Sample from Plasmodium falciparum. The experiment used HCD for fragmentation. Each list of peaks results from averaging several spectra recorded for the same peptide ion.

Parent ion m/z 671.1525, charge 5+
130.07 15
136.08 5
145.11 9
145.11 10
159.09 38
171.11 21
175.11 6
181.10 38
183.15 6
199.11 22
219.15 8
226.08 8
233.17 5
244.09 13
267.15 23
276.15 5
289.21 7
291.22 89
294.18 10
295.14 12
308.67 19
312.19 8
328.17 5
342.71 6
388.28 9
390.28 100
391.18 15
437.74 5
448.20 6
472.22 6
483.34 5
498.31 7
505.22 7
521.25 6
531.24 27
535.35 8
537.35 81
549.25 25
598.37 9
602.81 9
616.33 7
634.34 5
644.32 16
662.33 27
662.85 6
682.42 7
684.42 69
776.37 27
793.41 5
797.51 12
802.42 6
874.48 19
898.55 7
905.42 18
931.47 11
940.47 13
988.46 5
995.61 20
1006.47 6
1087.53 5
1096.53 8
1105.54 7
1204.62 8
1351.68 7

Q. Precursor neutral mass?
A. Result 3350.726 Da; calc: (m/z − 1.00728) × 5.

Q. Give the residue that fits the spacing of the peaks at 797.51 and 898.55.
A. A gap of 101.04 fits threonine (T), residue mass 101.05.

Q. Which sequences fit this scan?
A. [iTRAQ4plex]-MDGTLNETPIK[iTRAQ4plex]DFEWSGFPTIFFVK[iTRAQ4plex]
Chance of being right: 99%

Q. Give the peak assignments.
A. 145.11: whole tag; 159.09: W immonium; 171.11: int. TP-CO; 181.10: int. TP-H2O; 199.11: int. TP; 226.08: int. NE-H2O; 244.09: int. NE; 267.15: int. FF-CO; 276.15: b1+; 291.22: y1+; 294.18: int. TPI-H2O; 295.14: int. FF; 312.19: int. TPI; 342.71: y4++; 390.28: y2+; 391.18: b2+; 448.20: b3+; 483.34: int. PIK[iTRAQ4plex]; 498.31: y7++; 521.25: a4+; 531.24: b4-H2O+; 537.35: y3+; 549.25: b4+; 598.37: int. PIK[iTRAQ4plex]D; 634.34: a5+; 644.32: b5-H2O+; 662.33: b5+; 684.42: y4+; 776.37: b6+; 793.41: b12-H2O++; 797.51: y5+; 802.42: b12++; 874.48: int. PIK[iTRAQ4plex]DFE; 898.55: y6+; 905.42: b7+; 931.47: b14-H2O++; 940.47: b14++; 988.46: b8-H2O+; 995.61: y7+; 1006.47: b8+; 1096.53: b17-H2O++; 1105.54: b17++